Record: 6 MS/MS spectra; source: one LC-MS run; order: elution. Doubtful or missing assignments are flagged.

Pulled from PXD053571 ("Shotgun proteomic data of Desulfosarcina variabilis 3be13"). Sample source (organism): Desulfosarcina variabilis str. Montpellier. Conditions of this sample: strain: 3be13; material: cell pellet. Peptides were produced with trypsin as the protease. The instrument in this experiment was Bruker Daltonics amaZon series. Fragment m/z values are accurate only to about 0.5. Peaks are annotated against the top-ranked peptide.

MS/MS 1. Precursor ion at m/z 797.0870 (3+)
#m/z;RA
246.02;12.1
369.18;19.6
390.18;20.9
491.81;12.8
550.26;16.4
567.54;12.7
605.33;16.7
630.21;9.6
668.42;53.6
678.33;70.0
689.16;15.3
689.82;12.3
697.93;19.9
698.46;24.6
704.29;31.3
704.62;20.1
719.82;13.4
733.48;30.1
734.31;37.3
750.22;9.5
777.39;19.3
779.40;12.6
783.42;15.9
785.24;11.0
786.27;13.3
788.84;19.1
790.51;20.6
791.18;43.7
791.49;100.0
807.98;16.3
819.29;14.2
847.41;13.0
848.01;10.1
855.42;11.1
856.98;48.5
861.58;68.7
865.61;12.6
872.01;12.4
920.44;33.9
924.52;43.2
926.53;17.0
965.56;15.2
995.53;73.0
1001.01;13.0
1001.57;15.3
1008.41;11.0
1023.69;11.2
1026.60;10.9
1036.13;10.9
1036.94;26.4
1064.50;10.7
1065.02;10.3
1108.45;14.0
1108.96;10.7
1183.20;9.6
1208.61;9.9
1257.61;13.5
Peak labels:
y4	390.18
y5	550.26
y6	678.33
y7	777.39
y8	924.52
y9	995.53
y13^2+	704.29
y16^2+	861.58
b3	369.18
b6	668.42
b7	783.42
b9^2+	491.81
b11	1208.61
b13^2+	697.93
b14^2+	733.48
b17^2+	920.44
b19^2+	1036.13
b20^2+	1064.50
b9-NH3	965.56
prec-H2O^3+	791.49
Rank 1: IVRPSDDKAPESVAFVQC(+57.02)AGSR
Estimated confidence: 0.99

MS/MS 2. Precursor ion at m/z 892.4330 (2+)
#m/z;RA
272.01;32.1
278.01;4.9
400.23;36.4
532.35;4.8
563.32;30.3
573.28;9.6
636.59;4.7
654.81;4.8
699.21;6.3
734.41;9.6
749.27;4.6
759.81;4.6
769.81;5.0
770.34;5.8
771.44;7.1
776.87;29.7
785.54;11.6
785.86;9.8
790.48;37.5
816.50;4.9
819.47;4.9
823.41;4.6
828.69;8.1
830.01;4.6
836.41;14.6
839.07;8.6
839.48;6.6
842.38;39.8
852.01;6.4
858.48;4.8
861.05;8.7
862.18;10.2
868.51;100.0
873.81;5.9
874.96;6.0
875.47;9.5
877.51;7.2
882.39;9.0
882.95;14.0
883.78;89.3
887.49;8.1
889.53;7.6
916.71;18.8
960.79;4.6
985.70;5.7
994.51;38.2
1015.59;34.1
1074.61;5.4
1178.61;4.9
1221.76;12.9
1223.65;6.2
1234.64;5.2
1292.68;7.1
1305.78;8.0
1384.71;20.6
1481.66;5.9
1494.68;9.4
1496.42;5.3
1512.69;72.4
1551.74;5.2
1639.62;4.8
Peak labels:
y3	400.23
y4	563.32
y6	790.48
y7	889.53
y10	1074.61
y11	1234.64
y12	1305.78
y14	1551.74
y14^2+	776.87
y15^2+	842.38
b10	994.51
b12	1221.76
b13	1384.71
b14	1512.69
b5-H2O	532.35
b7-H2O	749.27
b9-H2O	877.51
b14-H2O	1494.68
prec-H2O^2+	883.78
Rank 1: TMM(+15.99)VAC(+57.02)GGAVNIYQPR
Estimated confidence: 0.90
Other possibilities: TM(+15.99)MVAC(+57.02)GGAVNIYQPR (0.10)

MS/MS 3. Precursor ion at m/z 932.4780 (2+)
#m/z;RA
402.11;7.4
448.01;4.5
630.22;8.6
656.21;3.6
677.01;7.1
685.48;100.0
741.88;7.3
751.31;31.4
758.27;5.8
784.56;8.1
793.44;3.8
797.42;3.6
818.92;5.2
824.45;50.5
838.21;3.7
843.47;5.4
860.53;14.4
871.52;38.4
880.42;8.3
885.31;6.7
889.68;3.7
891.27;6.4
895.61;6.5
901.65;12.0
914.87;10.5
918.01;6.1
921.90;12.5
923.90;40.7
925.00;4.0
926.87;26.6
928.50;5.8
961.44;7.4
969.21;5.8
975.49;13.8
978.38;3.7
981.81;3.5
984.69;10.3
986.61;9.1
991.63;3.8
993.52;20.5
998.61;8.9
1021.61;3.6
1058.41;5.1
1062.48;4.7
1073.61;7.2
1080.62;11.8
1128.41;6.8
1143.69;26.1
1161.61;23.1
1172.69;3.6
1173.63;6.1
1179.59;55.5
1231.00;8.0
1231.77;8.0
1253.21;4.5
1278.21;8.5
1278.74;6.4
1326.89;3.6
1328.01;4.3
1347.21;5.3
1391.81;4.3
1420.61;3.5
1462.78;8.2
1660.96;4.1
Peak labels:
y7	685.48
y8	784.56
y9	871.52
y10	984.69
y12	1172.69
y16^2+	751.31
y17^2+	824.45
b8	793.44
b9	880.42
b10	993.52
b11	1080.62
b12	1179.59
b15	1462.78
b17	1660.96
b10-H2O	975.49
b11-H2O	1062.48
b12-H2O	1161.61
prec-H2O^2+	923.90
Rank 1: TDFPSSGTSISVPSVVVGK
Estimated confidence: 0.99

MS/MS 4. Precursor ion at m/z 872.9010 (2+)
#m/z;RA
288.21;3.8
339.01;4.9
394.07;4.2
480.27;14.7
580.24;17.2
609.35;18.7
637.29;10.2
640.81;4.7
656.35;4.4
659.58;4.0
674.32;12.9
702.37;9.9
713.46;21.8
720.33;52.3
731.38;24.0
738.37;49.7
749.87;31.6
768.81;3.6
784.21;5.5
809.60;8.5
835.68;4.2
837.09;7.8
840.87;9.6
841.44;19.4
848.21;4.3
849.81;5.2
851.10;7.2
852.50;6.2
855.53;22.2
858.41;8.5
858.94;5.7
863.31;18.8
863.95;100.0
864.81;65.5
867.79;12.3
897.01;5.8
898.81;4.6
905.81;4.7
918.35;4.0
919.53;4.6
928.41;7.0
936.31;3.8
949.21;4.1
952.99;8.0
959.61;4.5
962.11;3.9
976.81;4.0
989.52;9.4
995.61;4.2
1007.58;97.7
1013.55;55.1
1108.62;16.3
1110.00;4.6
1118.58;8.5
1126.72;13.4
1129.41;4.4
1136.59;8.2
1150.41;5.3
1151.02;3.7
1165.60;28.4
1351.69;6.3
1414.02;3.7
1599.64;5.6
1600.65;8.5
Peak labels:
y3	480.27
y4	609.35
y6	809.60
y8	1007.58
y9	1108.62
y10	1165.60
y12	1351.69
y13^2+	749.87
b3	394.07
b5	580.24
b6	637.29
b9	936.31
b11	1136.59
b7-H2O	720.33
b9-H2O	918.35
b11-H2O	1118.58
y5 or b7	738.37
b10-H2O or y8-H2O	989.52
prec-H2O^2+	863.95
Rank 1: VFM(+15.99)GEGTPTAEEFWK
Estimated confidence: 0.99

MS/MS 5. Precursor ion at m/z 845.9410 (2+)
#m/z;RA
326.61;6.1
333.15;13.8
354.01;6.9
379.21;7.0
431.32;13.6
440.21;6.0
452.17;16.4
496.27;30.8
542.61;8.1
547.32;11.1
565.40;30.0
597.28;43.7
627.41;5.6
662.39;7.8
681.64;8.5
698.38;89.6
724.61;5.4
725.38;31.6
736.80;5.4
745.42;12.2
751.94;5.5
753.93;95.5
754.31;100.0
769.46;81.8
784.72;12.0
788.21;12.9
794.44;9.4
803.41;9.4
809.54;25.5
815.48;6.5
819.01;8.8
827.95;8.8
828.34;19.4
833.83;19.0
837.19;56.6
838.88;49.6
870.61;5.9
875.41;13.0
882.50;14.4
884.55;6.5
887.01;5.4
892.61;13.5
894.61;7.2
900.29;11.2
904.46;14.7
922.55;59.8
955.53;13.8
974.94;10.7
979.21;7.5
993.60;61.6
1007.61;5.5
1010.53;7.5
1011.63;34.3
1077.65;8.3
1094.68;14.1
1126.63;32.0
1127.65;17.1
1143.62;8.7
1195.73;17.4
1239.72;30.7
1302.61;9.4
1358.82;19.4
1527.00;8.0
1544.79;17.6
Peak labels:
y6	698.38
y7	769.46
y8	882.50
y9	1011.63
y10	1126.63
y11	1239.72
y13^2+	725.38
y14^2+	754.31
b6	565.40
b8	809.54
b9	922.55
b10	993.60
b15	1544.79
b6-H2O	547.32
b7-H2O	662.39
a9	894.61
prec-H2O^2+	837.19
y10 13C	1127.65
Rank 1: AIGPILDELADTYGDK
Estimated confidence: 0.98

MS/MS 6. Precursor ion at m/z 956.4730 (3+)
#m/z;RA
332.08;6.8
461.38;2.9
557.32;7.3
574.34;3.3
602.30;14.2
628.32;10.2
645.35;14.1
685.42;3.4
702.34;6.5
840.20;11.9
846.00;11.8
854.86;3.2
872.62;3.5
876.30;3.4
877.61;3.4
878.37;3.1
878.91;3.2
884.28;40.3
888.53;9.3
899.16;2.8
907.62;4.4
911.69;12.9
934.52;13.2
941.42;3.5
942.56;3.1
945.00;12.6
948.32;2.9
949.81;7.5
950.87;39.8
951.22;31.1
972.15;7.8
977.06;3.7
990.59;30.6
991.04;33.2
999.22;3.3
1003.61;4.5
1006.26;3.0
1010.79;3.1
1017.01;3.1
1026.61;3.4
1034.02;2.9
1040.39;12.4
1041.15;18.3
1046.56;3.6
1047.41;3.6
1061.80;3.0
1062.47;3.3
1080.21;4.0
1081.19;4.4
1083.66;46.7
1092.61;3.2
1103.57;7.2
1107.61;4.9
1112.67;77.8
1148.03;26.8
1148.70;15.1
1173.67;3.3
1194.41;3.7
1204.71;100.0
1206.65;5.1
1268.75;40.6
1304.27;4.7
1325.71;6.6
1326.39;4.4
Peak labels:
y5	602.30
y9	1062.47
y15^2+	854.86
y16^2+	911.69
y18^2+	990.59
y19^2+	1040.39
y20^2+	1083.66
y22^2+	1148.03
y23^2+	1204.71
y24^2+	1268.75
b3	332.08
b5	574.34
b6	645.35
b9	888.53
b11	1046.56
b19^2+	977.06
y24-H2O^3+	840.20
b5-NH3	557.32
b6-NH3	628.32
b7-NH3	685.42
b10-H2O	941.42
y15-H2O^2+ or y24^3+	846.00
prec-H2O^3+	950.87
Rank 1: FALQNAGSVASLMLTTEAM(+15.99)IAEKPDDK
Estimated confidence: 0.55
Other possibilities: FALQNAGSVASLM(+15.99)LTTEAMIAEKPDDK (0.35)